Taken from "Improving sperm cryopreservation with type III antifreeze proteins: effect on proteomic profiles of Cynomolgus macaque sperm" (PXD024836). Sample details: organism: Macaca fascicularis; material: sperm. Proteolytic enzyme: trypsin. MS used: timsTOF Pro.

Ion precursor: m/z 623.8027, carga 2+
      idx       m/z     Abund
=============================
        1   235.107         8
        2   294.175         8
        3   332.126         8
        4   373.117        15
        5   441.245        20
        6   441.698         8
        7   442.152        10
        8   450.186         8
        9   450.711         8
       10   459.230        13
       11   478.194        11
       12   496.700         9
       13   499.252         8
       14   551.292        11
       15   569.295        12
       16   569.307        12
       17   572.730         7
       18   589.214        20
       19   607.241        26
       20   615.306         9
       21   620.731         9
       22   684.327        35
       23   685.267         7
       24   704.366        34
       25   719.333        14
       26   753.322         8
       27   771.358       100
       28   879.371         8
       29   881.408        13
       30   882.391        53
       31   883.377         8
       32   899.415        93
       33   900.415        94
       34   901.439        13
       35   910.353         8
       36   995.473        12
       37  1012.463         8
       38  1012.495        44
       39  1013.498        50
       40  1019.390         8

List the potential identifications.
  AYIQSDQFFK: firm

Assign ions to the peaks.
* 294.175 = y2 +FK
* 441.245 = y3 +F
* 569.307 = y4 +Q
* 684.327 = y5 +D
* 771.358 = y6 +S
* 899.415 = y7 +Q
* 1012.495 = y8 +I
* 235.107 = b2 +AY
* 551.292 = y4-H2O
* 881.408 = y7-H2O
* 882.391 = y7-NH3
* 441.698 = y7-NH3(2+)
* 995.473 = y8-NH3
* 900.415 = y7 isotope
* 1013.498 = y8 isotope

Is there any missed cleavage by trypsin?
Missed sites: 0.

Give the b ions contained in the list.
b2.